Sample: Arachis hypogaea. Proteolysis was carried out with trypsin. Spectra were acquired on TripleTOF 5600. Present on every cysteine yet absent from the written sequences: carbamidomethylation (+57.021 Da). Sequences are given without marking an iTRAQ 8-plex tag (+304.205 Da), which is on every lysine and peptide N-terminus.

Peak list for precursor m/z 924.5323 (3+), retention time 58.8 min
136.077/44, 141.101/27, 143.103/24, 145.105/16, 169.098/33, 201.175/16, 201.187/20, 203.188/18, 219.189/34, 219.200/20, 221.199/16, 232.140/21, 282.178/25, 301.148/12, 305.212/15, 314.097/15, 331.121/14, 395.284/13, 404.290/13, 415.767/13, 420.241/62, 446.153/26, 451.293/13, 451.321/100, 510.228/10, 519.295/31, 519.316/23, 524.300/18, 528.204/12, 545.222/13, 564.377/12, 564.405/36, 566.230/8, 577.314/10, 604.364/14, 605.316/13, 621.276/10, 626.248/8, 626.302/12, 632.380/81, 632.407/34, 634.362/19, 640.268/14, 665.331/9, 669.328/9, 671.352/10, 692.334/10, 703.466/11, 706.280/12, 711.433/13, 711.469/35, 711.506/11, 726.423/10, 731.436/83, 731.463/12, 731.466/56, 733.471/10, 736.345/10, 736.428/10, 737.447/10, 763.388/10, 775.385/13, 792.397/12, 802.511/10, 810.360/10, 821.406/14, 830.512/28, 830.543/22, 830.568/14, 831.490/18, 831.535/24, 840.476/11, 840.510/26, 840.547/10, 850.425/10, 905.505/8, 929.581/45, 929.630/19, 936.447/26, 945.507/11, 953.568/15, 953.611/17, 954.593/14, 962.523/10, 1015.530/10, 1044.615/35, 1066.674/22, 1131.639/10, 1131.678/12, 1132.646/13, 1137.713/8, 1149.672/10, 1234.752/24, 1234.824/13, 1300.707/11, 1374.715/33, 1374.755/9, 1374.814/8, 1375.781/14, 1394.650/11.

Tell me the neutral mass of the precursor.
Taking the proton mass 1.00728 off the m/z and then multiplying by 3 gives 2770.575 Da.

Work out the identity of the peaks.
  451.32 y1 +K
  564.41 y2 +L
  711.47 y3 +F
  840.51 y4 +E
  953.61 y5 +L
  1066.67 y6 +L
  1137.71 y7 +A
  1234.75 y8 +P
  420.24 b1 +D
  519.32 b2 +V
  632.38 b3 +L
  731.46 b4 +V
  830.54 b5 +V
  929.58 b6 +V
  1044.62 b7 +D
  1131.64 b8 +S
  1374.76 b10 +QD
  962.52 y14-H2O²⁺
  703.47 a4
  282.18 PAL internal
  446.15 DSQD internal
  136.08 immonium Y
  305.21 whole tag
  1132.65 b8+i

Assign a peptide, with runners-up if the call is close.
* DVLVVVDSQDYPALLEFLK (99%)